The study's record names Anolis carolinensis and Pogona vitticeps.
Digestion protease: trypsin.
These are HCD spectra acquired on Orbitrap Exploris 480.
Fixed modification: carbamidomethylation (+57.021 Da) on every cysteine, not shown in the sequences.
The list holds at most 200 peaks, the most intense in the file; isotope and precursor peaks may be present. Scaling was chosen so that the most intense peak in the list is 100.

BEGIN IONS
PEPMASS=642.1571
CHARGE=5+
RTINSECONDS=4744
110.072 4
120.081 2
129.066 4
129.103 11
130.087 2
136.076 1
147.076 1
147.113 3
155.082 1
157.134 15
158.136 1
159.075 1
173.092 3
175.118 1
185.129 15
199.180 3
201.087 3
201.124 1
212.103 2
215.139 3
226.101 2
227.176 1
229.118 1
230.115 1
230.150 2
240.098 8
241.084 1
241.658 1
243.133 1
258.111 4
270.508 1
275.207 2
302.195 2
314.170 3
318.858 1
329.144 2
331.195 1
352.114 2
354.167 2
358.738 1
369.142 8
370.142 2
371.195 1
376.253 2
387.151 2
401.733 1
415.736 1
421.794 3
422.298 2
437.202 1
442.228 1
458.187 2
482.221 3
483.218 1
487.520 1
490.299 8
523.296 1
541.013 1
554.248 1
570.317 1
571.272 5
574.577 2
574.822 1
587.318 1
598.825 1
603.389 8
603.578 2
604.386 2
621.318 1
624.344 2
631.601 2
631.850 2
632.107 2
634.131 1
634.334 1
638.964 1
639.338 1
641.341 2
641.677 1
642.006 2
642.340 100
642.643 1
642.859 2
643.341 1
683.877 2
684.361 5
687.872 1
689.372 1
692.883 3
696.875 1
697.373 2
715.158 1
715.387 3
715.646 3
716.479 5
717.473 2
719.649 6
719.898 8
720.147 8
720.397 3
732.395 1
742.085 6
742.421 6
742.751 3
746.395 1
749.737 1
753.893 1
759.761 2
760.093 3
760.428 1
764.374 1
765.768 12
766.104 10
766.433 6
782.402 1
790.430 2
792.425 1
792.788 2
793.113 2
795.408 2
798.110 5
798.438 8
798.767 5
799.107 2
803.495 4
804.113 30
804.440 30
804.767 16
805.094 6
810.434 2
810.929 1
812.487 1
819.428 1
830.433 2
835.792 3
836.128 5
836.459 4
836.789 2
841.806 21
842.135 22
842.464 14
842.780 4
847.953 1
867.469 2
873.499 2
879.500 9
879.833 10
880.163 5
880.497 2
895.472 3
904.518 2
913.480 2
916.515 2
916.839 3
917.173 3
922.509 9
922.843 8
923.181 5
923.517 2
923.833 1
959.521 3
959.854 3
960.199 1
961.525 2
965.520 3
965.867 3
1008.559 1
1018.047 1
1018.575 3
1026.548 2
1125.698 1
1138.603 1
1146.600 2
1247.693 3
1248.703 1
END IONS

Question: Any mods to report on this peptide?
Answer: No modifications to list.

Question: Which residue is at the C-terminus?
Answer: K (lysine).

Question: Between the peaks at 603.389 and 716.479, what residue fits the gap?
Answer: The residue matching the gap of 113.090 is leucine or isoleucine (L/I), residue mass 113.084.

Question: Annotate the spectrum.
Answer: 110.072 immonium H, 129.103 y1-H2O, 130.087 y1-NH3, 147.113 y1, 155.082 internal AT-H2O, 157.134 a2, 158.136 a2 iso1, 173.092 internal AT, 185.129 b2, 199.180 internal LL-CO, 201.087 internal AE, 201.124 internal SL, 212.103 internal TQ-H2O, 215.139 internal EL-CO, 227.176 internal LL, 229.118 internal LD, 230.115 internal TQ, 230.150 internal TK, 240.098 internal EQ-H2O, 243.133 internal EL, 258.111 internal EQ, 275.207 y2, 302.195 y5^2, 314.170 b3, 329.144 internal AEQ, 358.738 y6^2, 369.142 internal EQE-H2O, 370.142 internal EQE-H2O iso1, 371.195 internal QEL, 376.253 y3, 387.151 internal EQE, 442.228 b4, 458.187 internal AEQE, 490.299 y4, 554.248 b5-NH3, 571.272 b5, 603.389 y5, 624.344 y11^2, 683.877 y12-H2O^2, 684.361 b6, 692.883 y12^2, 716.479 y6, 742.085 y19^3, 742.421 y19^3 iso1, 742.751 y19^3 iso2, 765.768 y20^3, 766.104 y20^3 iso1, 766.433 y20^3 iso2, 803.495 y7, 804.113 y21^3, 841.806 y22^3, 842.135 y22^3 iso1, 842.464 y22^3 iso2, 879.500 y23^3, 879.833 y23^3 iso1, 880.163 y23^3 iso2, 880.497 y23^3 iso3, 922.509 y24^3, 922.843 y24^3 iso1, 923.181 y24^3 iso2, 923.517 y24^3 iso3, 1018.575 y9, 1247.693 y11, 1248.703 y11 iso1

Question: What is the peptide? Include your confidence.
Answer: LAEQELLDATERVQLLHTQNTSLINTKK 99%

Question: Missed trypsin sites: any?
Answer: The count is 2, after R12 and K27.

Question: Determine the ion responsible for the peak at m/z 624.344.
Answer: m/z 624.344 is identified as y11^2, representing the last 11 residues (TQNTSLINTKK), charge 2+.

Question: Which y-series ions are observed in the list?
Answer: y1, y2, y3, y4, y5, y6, y7, y9, y11, y12, y19, y20, y21, y22, y23 and y24.